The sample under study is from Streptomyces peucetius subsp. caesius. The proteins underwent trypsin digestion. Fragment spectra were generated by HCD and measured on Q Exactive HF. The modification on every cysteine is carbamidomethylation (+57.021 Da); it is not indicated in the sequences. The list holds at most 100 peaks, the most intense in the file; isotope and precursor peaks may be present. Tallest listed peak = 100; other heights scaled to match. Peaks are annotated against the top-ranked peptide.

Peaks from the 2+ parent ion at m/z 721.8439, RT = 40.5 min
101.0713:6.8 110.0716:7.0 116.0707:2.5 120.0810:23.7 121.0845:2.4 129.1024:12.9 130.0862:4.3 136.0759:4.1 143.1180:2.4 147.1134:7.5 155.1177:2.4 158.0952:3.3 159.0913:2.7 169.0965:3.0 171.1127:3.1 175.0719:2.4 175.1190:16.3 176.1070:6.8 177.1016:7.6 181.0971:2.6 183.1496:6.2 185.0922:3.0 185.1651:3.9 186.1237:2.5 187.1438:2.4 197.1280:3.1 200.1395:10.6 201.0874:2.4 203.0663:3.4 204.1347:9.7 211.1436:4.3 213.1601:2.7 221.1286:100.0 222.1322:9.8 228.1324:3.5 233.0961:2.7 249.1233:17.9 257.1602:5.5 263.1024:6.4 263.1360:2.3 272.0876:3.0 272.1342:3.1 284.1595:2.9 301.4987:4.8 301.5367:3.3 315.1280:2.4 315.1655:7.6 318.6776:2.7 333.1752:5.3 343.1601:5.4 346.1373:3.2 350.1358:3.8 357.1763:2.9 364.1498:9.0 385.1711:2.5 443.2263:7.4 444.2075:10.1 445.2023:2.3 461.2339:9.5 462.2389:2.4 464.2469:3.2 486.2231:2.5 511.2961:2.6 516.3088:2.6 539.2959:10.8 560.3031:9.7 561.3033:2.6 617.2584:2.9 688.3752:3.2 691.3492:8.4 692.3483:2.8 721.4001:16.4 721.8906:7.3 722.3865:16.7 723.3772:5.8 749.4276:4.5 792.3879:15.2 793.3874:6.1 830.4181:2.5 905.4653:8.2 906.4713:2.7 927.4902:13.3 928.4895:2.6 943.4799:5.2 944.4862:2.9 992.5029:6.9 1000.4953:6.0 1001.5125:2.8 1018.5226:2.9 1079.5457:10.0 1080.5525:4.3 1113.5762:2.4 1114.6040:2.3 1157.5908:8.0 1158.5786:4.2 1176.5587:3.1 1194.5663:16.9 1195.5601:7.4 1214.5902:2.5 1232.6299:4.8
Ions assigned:
101.0713: imm Q
120.0810: imm F
121.0845: imm F 13C
129.1024: y1-H2O
130.0862: y1-NH3
147.1134: y1
175.0719: SS internal
186.1237: y2-H2O
200.1395: VQ-CO internal
203.0663: DS internal
204.1347: y2
221.1286: a2
222.1322: a2 13C
228.1324: VQ internal
233.0961: TM internal
249.1233: b2
263.1024: FD internal
315.1280: QEG internal
315.1655: y3-H2O
333.1752: y3
346.1373: b3-H2O
350.1358: FDS internal
357.1763: VQE internal
364.1498: b3
443.2263: y4-H2O
444.2075: y4-NH3
461.2339: y4
462.2389: y4 13C
560.3031: y5
561.3033: y5 13C
691.3492: y6
692.3483: y6 13C
792.3879: y7
793.3874: y7 13C
905.4653: y8
906.4713: y8 13C
992.5029: y9
1079.5457: y10
1080.5525: y10 13C
1176.5587: y11-H2O
1194.5663: y11
1195.5601: y11 13C
Match: TFDSSLTMVQEGK, 99%
Molecular formula: C61H99N15O23S
Bonds covered: 11 of 12
Precursor neutral mass: 1441.673 Da
Peptide ends: one end was not made by the enzyme